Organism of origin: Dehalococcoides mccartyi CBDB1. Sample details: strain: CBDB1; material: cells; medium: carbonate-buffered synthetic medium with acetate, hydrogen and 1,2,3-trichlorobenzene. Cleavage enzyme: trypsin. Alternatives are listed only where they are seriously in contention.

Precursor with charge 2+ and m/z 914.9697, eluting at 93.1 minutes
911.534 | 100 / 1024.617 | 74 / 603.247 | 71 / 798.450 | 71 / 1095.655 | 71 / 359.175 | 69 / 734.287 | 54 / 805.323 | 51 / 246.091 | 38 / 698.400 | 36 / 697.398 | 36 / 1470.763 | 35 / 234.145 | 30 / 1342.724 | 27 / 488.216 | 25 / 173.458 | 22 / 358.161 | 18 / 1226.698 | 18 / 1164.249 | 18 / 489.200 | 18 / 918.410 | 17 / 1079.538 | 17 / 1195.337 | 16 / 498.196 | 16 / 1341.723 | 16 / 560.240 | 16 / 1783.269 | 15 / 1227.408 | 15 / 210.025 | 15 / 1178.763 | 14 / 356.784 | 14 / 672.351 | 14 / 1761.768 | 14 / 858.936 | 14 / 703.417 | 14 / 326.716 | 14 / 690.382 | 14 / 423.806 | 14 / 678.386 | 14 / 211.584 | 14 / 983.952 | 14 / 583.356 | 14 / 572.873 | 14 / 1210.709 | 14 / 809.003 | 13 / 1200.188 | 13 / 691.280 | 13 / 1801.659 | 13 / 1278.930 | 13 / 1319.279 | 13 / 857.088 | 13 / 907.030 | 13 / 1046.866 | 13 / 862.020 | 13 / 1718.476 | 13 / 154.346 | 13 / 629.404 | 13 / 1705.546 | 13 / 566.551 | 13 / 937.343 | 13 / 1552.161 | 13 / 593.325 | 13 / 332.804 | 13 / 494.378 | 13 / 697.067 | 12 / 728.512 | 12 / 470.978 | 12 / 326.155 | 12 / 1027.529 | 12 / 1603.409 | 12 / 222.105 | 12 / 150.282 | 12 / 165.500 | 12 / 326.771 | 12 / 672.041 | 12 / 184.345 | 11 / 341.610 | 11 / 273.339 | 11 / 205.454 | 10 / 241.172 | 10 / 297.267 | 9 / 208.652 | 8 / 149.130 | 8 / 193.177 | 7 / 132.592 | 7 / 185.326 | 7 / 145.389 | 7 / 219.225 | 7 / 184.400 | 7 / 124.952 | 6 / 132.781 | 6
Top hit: [+43.0058]-AMLEDMAILTGGHVISK
Conf.: 0.90
Calculated monoisotopic mass: 1827.9223 Da
Bond coverage: 11 of 16
Precursor neutral mass: 1827.925 Da
Order taken from the database: A1-M2, H13-I15, S16-K17
Peak assignments: 234.145 y2 | 246.091 b2 | 358.161 internal LED | 359.175 b3 | 488.216 b4 | 489.200 internal MLED | 583.356 y5 | 603.247 b5 | 697.398 y7 | 734.287 b6 | 798.450 y8 | 805.323 b7 | 911.534 y9 | 918.410 b8 | 1024.617 y10 | 1095.655 y11 | 1226.698 y12 | 1341.723 y13 | 1470.763 y14